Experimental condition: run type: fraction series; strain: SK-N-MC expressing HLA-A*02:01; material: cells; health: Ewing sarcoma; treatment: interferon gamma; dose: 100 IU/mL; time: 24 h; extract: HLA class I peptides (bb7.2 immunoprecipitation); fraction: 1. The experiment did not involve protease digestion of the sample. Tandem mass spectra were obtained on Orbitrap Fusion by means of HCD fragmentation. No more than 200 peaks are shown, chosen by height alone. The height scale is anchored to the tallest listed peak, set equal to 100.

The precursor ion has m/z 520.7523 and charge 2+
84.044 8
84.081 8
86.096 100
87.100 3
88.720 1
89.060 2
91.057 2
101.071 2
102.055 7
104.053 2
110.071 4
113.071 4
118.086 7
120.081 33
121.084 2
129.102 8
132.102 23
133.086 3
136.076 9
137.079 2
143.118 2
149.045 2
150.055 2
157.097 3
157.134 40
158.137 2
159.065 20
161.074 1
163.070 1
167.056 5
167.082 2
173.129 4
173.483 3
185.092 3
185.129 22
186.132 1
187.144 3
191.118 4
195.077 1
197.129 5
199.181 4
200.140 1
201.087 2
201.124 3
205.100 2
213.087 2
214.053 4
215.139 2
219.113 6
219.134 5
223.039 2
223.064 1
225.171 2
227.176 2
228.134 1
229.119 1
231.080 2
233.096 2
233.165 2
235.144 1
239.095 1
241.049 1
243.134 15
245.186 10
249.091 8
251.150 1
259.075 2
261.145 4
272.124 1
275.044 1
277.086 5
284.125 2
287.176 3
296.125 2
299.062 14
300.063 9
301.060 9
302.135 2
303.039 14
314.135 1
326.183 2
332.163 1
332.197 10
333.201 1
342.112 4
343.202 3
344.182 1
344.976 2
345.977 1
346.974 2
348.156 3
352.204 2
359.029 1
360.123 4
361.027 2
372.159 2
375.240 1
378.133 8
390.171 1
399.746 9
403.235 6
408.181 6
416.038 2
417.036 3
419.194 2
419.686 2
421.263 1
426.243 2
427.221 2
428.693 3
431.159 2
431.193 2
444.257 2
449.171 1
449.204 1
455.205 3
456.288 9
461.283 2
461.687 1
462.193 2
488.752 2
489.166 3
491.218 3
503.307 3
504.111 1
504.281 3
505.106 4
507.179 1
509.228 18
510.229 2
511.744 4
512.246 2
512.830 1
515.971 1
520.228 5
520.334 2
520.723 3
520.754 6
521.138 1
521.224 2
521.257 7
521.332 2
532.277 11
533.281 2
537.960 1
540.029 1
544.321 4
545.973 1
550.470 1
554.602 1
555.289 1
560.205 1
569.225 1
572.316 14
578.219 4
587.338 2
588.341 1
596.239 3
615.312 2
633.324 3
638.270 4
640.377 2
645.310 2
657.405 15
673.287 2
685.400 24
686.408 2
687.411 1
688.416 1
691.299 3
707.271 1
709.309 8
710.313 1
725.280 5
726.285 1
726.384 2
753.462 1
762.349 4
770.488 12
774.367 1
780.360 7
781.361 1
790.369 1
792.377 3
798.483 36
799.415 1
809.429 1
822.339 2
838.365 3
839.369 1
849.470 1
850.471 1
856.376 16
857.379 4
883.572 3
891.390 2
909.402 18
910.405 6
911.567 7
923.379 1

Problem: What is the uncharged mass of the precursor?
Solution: 1039.490 Da, which is the difference m/z − 1.00728 multiplied by 2.

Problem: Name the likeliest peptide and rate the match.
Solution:
#1 ALFAETM(+15.99)EL (99%)

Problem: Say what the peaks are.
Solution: 86.096 (immonium L/I), 157.134 (a(2)), 120.081 (immonium F), 132.102 (y(1)), 185.129 (b(2)), 909.402 (b(8)), 509.228 (y(4)), 856.376 (y(7)), 243.134 (y(2)-H2O), 532.277 (b(5)), 332.197 (b(3)), 249.091 (int TM(+15.99)), 378.133 (int ETM(+15.99)), 709.309 (y(6)), 84.044 (immonium E-H2O), 521.257 (precursor(2+) 13C), 102.055 (immonium E), 780.360 (b(7)), 219.113 (int FA), 403.235 (b(4)), 910.405 (b(8) 13C), 520.754 (precursor(2+)), 408.181 (y(3)), 277.086 (int M(+15.99)E), 191.118 (int FA-CO), 261.145 (y(2)), 638.270 (y(5)), 857.379 (y(7) 13C), 511.744 (precursor-H2O(2+)), 360.123 (int ETM(+15.99)-H2O), 762.349 (b(7)-H2O), 348.156 (int FAE), 87.100 (immonium L/I 13C), 792.377 (y(7)-CH4SO), 491.218 (y(4)-H2O), 691.299 (y(6)-H2O), 504.281 (a(5)), 838.365 (y(7)-H2O), 633.324 (b(6)), 201.087 (int AE), 645.310 (y(6)-CH4SO), 284.125 (int AET-H2O), 158.137 (a(2) 13C), 891.390 (b(8)-H2O), 533.281 (b(5) 13C), 121.084 (immonium F 13C), 231.080 (int TM(+15.99)-H2O), 259.075 (int M(+15.99)E-H2O), 510.229 (y(4) 13C), 615.312 (b(6)-H2O), 302.135 (int AET), 512.246 (precursor-H2O(2+) 13C), 488.752 (precursor-CH4SO(2+)), 104.053 (immonium M), 449.204 (int FAET), 390.171 (y(3)-H2O), 710.313 (y(6) 13C), 449.171 (int AETM(+15.99)), 344.182 (y(3)-CH4SO), 507.179 (int ETM(+15.99)E), 839.369 (y(7)-H2O 13C), 781.361 (b(7) 13C), 333.201 (b(3) 13C), 186.132 (b(2) 13C), 375.240 (a(4))